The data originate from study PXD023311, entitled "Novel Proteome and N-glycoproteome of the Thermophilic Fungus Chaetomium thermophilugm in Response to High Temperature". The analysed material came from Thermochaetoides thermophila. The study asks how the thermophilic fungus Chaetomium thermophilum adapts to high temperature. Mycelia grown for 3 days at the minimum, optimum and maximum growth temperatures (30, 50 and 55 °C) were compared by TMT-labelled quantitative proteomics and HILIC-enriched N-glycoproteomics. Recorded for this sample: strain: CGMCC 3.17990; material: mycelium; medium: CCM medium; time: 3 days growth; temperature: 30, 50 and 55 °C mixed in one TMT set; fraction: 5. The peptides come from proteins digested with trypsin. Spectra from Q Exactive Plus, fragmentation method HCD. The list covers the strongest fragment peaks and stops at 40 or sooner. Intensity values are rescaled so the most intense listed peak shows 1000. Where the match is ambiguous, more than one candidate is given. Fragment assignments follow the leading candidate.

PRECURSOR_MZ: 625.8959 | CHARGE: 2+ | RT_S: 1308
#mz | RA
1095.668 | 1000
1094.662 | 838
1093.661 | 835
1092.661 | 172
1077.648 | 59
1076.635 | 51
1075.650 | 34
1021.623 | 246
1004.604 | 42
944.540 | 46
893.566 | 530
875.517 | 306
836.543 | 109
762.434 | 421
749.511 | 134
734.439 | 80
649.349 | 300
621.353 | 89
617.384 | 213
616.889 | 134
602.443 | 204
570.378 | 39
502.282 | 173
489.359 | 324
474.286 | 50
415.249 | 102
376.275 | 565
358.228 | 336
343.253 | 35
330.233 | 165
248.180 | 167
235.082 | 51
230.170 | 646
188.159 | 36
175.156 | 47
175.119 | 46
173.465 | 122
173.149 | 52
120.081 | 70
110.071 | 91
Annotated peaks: 376.275 -> y1, 489.359 -> y2, 602.443 -> y3, 749.511 -> y4, 836.543 -> y5, 893.566 -> y6, 358.228 -> b1, 415.249 -> b2, 502.282 -> b3, 649.349 -> b4, 762.434 -> b5, 875.517 -> b6, 330.233 -> a1, 474.286 -> a3, 621.353 -> a4, 734.439 -> a5, 616.889 -> prec-H2O 2+, 617.384 -> prec-NH3 2+, 120.081 -> imm(F), 230.170 -> cleaved tag
Match: [+229.1629]-QGSFIIK[+229.1629] - 0.99
PTMs: a TMT 6/10/11-plex tag on the N-terminus and a TMT 6/10/11-plex tag on K7
Error: -2.2 ppm
Species: Chaetomium thermophilum
Neutral mass: 1249.777 Da